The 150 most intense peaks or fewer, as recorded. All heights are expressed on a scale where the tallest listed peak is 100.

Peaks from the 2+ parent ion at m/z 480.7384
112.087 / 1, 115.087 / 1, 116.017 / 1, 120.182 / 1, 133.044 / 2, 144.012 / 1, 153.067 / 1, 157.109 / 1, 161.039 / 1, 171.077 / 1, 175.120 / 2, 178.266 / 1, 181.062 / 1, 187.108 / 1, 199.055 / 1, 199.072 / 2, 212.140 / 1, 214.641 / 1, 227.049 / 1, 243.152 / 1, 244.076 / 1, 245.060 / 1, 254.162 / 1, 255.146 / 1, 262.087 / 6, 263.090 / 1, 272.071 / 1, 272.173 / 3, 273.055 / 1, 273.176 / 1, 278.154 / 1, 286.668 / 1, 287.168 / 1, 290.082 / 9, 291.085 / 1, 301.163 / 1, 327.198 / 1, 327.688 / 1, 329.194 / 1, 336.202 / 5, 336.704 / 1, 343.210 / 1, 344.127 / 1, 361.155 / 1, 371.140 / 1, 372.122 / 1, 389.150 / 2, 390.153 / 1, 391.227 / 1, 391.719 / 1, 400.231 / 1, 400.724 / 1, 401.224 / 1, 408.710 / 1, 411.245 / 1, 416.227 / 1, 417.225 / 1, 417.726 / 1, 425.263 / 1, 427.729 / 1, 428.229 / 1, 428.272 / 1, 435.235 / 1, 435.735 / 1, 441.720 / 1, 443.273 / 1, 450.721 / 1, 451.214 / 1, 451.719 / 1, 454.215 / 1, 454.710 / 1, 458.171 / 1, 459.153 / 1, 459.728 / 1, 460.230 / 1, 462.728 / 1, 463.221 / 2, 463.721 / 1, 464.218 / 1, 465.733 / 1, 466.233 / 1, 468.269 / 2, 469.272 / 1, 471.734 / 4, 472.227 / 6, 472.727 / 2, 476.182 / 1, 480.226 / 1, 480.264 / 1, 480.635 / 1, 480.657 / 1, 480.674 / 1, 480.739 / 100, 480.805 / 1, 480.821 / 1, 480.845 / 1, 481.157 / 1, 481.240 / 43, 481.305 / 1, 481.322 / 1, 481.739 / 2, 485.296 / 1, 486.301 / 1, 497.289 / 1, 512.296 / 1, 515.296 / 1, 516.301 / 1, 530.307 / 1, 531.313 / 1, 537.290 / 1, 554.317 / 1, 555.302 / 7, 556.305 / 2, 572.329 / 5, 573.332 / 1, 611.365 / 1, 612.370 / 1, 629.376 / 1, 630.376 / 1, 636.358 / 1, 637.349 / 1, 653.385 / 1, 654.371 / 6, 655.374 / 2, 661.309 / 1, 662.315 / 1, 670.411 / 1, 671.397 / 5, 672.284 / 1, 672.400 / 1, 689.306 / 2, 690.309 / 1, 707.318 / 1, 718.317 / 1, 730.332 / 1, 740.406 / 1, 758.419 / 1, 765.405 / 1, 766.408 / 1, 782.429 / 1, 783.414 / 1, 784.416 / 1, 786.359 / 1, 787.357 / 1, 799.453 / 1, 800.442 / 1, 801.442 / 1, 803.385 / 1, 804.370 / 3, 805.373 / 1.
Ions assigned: 112.087: imm(R-NH3), 133.044: a1+, 157.109: y1-H2O+, 175.120: y1+, 187.108: int(VS), 243.152: y4++, 254.162: y2-H2O+, 255.146: y2-NH3+, 262.087: a2+, 263.090: a2+ M+1, 272.071: b2-H2O+, 272.173: y2+, 273.176: y2+ M+1, 278.154: y5-NH3++, 286.668: y5++, 287.168: y5++ M+1, 290.082: b2+, 291.085: b2+ M+1, 301.163: int(SGR), 327.198: y6-H2O++, 327.688: y6-NH3++, 336.202: y6++, 336.704: y6++ M+1, 361.155: a3+, 371.140: b3-H2O+, 389.150: b3+, 390.153: b3+ M+1, 391.719: y7-H2O++, 400.231: int(VSGR), 400.724: y7++, 401.224: y7++ M+1, 411.245: y3-NH3+, 428.272: y3+, 458.171: b4-H2O+, 468.269: y4-NH3+, 469.272: y4-NH3+ M+1, 471.734: precursor-H2O++, 472.227: precursor-NH3++, 472.727: precursor-NH3++ M+1, 476.182: b4+, 480.739: precursor++, 485.296: y4+, 486.301: y4+ M+1, 554.317: y5-H2O+, 555.302: y5-NH3+, 556.305: y5-NH3+ M+1, 572.329: y5+, 573.332: y5+ M+1, 653.385: y6-H2O+, 654.371: y6-NH3+, 655.374: y6-NH3+ M+1, 661.309: a6+, 662.315: a6+ M+1, 671.397: y6+, 672.284: b6-NH3+, 672.400: y6+ M+1, 689.306: b6+, 690.309: b6+ M+1, 782.429: y7-H2O+, 783.414: y7-NH3+, 784.416: y7-NH3+ M+1, 786.359: b7+, 787.357: b7+ M+1, 800.442: y7+, 801.442: y7+ M+1
Rank 1: C[+57.0215]EVSGRPR, probability 99%
PTMs: carbamidomethylation on C1
Calculated mass: 959.4607 Da
Share of listed intensity explained: 71%
Bonds covered: 7 of 7
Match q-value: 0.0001
Organism: Rhizobium etli
Neutral mass: 959.462 Da

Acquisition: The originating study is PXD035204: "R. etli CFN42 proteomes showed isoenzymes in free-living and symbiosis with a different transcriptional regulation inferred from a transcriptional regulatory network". The sample was obtained from Rhizobium etli CFN 42. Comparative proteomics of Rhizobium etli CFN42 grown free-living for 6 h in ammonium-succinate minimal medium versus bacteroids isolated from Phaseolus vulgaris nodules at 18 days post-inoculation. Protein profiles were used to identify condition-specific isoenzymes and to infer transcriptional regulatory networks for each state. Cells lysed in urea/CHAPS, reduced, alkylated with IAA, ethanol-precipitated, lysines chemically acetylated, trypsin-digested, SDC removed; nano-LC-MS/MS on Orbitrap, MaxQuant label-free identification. Conditions of this sample: strain: CFN42; material: free-living cells; setting: free-living culture; time: 6 h growth; medium: minimal medium with ammonium chloride and succinate. Enzyme used for proteolysis: trypsin. Mass spectrometer LTQ, fragmentation HCD.